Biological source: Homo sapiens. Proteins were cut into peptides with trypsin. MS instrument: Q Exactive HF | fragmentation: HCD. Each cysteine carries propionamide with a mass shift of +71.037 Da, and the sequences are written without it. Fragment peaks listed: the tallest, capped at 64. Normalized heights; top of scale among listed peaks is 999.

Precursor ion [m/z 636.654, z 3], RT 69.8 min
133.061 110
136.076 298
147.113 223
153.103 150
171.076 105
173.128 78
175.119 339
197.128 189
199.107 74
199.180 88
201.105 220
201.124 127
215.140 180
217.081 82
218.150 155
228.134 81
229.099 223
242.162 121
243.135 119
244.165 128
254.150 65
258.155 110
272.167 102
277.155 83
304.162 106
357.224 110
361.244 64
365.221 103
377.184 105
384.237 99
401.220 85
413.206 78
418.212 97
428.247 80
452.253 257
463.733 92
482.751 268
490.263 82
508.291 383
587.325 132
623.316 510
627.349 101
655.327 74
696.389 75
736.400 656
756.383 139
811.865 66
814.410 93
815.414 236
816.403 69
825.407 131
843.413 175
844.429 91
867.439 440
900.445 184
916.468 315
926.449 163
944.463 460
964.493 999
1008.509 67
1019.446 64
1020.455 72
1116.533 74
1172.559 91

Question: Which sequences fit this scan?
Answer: VQRPCTSTPMIDSFVR - very strong

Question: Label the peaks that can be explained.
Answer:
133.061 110 ?
136.076 298 ?
147.113 223 ?
153.103 150 ?
171.076 105 ?
173.128 78 ?
175.119 339 y1
197.128 189 ?
199.107 74 internal TP
199.180 88 ?
201.105 220 internal PM-CO
201.124 127 ?
215.140 180 ?
217.081 82 ?
218.150 155 ?
228.134 81 b2
229.099 223 internal PM
242.162 121 ?
243.135 119 ?
244.165 128 ?
254.150 65 ?
258.155 110 ?
272.167 102 ?
277.155 83 ?
304.162 106 ?
357.224 110 ?
361.244 64 ?
365.221 103 ?
377.184 105 ?
384.237 99 b3
401.220 85 ?
413.206 78 b7-H2O++
418.212 97 ?
428.247 80 ?
452.253 257 ?
463.733 92 b8-H2O++
482.751 268 y8++
490.263 82 ?
508.291 383 y4
587.325 132 ?
623.316 510 y5
627.349 101 ?
655.327 74 ?
696.389 75 ?
736.400 656 y6
756.383 139 b6
811.865 66 ?
814.410 93 ?
815.414 236 ?
816.403 69 ?
825.407 131 b7-H2O
843.413 175 b7
844.429 91 ?
867.439 440 y7
900.445 184 ?
916.468 315 a8
926.449 163 b8-H2O
944.463 460 b8
964.493 999 y8
1008.509 67 ?
1019.446 64 ?
1020.455 72 ?
1116.533 74 ?
1172.559 91 b10

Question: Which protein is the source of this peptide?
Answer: Ubiquitin carboxyl-terminal hydrolase 10 (USP10, Q14694), residues 452 to 467.

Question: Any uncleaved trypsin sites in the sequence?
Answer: No, none.

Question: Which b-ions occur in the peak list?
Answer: b2, b3, b6, b7, b8 and b10.